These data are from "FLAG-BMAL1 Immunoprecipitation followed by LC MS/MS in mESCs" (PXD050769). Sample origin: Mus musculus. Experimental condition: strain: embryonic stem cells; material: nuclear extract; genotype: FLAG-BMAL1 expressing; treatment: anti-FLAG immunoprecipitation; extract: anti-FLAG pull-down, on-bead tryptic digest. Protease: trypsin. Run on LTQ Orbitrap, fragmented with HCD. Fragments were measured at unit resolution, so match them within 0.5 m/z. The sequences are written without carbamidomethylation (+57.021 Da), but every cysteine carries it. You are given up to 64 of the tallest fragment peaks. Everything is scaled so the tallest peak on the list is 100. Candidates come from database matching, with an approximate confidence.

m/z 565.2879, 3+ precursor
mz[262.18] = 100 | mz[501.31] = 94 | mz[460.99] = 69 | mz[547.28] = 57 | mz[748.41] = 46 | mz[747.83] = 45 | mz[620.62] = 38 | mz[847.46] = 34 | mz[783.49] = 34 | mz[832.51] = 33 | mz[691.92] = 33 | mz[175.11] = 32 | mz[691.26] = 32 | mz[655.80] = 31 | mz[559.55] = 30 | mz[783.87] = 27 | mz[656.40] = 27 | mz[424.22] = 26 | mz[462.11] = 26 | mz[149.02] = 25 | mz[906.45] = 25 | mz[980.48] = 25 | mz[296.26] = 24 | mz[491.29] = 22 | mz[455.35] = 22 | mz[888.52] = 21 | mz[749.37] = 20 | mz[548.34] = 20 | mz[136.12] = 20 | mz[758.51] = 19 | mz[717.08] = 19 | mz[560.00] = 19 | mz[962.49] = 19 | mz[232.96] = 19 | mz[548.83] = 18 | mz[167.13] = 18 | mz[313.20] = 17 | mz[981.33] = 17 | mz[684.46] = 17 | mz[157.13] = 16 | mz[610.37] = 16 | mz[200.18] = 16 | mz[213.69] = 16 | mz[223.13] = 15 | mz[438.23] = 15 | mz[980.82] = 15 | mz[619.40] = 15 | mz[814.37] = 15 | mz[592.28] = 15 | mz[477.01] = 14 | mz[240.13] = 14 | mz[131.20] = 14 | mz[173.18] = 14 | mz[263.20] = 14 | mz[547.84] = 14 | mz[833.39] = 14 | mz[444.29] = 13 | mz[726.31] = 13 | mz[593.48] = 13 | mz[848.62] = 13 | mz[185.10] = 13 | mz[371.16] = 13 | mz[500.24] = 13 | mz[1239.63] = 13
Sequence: KALAAGGYDVEKNN[+0.9840]SR
P(correct): 90%
Next best: KALAAGGYDVEKN[+0.9840]NSR, probability 5%
The peaks do not settle the modification site.
Calculated monoisotopic mass: 1692.8431 Da
Mass error: -0.7 ppm
Backbone bonds with an ion: 12 of 15
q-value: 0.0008
Order not fixed by the main ion series: G6-Y8, N13-N14
Peak annotations for the first candidate: y1 (175.11), y2 (262.18), y4 (491.29), y5 (619.40), y6 (748.41), y7 (847.46), y8 (962.49), y11 (1239.63), y11²⁺ (620.62), y12²⁺ (655.80), y13²⁺ (691.26), y14²⁺ (747.83), y15²⁺ (783.49), b2 (200.18), b3 (313.20), b5 (455.35), b14²⁺ (717.08), b3-NH3 (296.26), y1-H2O or b3²⁺ (157.13), b9²⁺ or y7²⁺ (424.22), prec-H2O³⁺ (559.55), Imm-Y (136.12), y6 M+1 (749.37), y7 M+1 (848.62)